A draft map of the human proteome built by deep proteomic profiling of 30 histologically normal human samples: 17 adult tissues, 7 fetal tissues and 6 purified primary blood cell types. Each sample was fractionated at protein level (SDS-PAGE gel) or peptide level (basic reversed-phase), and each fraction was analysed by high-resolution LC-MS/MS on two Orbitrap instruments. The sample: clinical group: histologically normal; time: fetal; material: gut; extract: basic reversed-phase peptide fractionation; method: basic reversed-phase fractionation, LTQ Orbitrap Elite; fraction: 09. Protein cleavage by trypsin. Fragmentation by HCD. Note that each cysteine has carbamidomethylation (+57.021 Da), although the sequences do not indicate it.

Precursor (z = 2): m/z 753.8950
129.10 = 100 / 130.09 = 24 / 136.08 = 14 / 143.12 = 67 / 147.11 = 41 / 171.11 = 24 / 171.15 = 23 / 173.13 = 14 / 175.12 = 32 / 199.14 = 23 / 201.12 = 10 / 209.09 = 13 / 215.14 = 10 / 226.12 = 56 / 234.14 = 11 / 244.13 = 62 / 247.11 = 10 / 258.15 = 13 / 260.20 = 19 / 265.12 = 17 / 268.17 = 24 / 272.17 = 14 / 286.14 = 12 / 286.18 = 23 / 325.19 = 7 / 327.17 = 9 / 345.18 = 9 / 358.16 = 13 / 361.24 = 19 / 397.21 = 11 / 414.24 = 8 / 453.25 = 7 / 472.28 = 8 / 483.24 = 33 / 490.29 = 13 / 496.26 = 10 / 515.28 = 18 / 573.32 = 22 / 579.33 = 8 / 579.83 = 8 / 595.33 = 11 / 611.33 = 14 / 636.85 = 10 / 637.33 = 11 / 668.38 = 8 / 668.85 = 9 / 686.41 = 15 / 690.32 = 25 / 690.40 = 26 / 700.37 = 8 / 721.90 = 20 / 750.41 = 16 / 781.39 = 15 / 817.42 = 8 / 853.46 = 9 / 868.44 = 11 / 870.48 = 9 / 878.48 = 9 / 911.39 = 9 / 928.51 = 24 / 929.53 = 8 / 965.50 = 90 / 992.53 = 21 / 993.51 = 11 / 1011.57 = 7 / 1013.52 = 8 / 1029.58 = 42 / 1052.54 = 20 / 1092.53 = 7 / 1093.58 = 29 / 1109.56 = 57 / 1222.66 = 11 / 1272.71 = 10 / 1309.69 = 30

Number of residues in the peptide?
Peptide length = 13 residues.

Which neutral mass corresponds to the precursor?
M = (m/z − 1.00728) × 2 = 1505.775 Da.

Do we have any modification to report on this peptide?
Yes (oxidation on M9).

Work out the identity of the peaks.
147.11 y1 | 260.20 y2 | 361.24 y3 | 490.29 y4 | 637.33 y5 | 750.41 y6 | 611.33 y10^2 | 668.85 y11^2 | 171.11 b2 | 286.14 b3 | 414.24 b4 | 515.28 b5 | 870.48 b8 | 129.10 y1-H2O | 130.09 y1-NH3 | 472.28 y4-H2O | 573.32 y5-CH4SO | 928.51 y8-CH4SO | 579.33 y10-CH4SO^2 | 397.21 b4-NH3 | 143.12 a2 | 258.15 a3 | 721.90 parent-CH4SO^2 | 327.17 int. DKT-H2O | 345.18 int. DKT | 579.83 y10-CH4SO^2+i

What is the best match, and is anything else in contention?
AVDKTNQLM(ox)ETLK
Reliability: very strong
Other candidates: none found